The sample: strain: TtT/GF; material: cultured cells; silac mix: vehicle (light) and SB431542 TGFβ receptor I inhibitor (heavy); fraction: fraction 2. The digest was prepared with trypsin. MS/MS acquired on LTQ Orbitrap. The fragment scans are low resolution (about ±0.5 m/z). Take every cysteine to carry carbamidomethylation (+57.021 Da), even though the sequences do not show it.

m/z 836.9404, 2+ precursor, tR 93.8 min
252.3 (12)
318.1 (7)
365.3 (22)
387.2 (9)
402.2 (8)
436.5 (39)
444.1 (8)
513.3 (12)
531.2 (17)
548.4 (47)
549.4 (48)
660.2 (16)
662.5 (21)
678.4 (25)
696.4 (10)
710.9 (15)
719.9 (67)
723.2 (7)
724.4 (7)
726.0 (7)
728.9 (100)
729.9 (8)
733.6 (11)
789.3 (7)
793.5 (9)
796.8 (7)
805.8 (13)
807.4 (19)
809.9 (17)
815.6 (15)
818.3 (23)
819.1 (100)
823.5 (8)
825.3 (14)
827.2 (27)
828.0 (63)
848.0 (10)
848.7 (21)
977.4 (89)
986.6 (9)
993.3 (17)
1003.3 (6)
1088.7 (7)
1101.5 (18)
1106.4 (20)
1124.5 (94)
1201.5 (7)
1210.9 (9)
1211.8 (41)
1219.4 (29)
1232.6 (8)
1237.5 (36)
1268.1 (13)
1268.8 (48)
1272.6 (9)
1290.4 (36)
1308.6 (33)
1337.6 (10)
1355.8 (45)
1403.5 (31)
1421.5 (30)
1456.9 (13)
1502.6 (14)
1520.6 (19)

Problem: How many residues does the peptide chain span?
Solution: Number of residues: 16.

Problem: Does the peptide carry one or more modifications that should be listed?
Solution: Yes, it has a heavy SILAC label on K16.

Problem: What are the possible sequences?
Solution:
* SETSGSFEDALLAIVK(+6.02) | 99%

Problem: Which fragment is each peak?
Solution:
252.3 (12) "y2"
318.1 (7) "b3"
365.3 (22) "y3"
387.2 (9) "b4-H2O"
402.2 (8) "?"
436.5 (39) "y4"
444.1 (8) "b5-H2O"
513.3 (12) "?"
531.2 (17) "b6-H2O"
548.4 (47) "?"
549.4 (48) "y5"
660.2 (16) "?"
662.5 (21) "y6"
678.4 (25) "b7-H2O or y13^2"
696.4 (10) "b7"
710.9 (15) "?"
719.9 (67) "?"
723.2 (7) "?"
724.4 (7) "?"
726.0 (7) "?"
728.9 (100) "y14^2"
729.9 (8) "?"
733.6 (11) "y7"
789.3 (7) "?"
793.5 (9) "y15^2"
796.8 (7) "?"
805.8 (13) "?"
807.4 (19) "b8-H2O"
809.9 (17) "?"
815.6 (15) "?"
818.3 (23) "?"
819.1 (100) "?"
823.5 (8) "?"
825.3 (14) "b8"
827.2 (27) "?"
828.0 (63) "precursor-H2O^2"
848.0 (10) "?"
848.7 (21) "y8"
977.4 (89) "y9"
986.6 (9) "?"
993.3 (17) "b10-H2O"
1003.3 (6) "?"
1088.7 (7) "?"
1101.5 (18) "?"
1106.4 (20) "b11-H2O"
1124.5 (94) "y10 or b11"
1201.5 (7) "?"
1210.9 (9) "?"
1211.8 (41) "y11"
1219.4 (29) "b12-H2O"
1232.6 (8) "?"
1237.5 (36) "b12"
1268.1 (13) "?"
1268.8 (48) "y12"
1272.6 (9) "?"
1290.4 (36) "?"
1308.6 (33) "b13"
1337.6 (10) "?"
1355.8 (45) "y13"
1403.5 (31) "?"
1421.5 (30) "b14"
1456.9 (13) "y14"
1502.6 (14) "?"
1520.6 (19) "b15"

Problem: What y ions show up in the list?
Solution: y2, y3, y4, y5, y6, y7, y8, y9, y11, y12, y13, y14 and y15.

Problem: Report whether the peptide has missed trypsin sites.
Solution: Missed cleavages: none.

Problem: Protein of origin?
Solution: Annexin A4 (Anxa4, P97429), residues 226 to 241.

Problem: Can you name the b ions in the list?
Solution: b3, b7, b8, b12, b13, b14 and b15.